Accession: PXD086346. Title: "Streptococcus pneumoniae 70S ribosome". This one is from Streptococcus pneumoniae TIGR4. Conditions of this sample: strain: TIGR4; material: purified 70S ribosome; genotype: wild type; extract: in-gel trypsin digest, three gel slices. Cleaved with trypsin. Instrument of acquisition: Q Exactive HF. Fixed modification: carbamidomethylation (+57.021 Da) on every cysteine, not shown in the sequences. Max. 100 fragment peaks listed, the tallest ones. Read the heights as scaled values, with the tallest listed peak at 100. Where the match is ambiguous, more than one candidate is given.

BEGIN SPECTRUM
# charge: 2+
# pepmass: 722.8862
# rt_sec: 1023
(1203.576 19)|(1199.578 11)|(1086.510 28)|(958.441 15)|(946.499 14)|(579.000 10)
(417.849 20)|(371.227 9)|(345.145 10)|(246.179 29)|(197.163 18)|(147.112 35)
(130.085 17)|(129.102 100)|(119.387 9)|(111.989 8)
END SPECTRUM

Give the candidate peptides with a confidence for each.
KIEQDQSEQIVK, 99%

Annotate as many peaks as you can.
  129.102 y1-H2O
  130.085 y1-NH3
  147.112 y1
  246.179 y2
  371.227 b3
  958.441 b8
  1086.510 b9
  1199.578 b10
  1203.576 y10

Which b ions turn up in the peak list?
b3, b8, b9 and b10.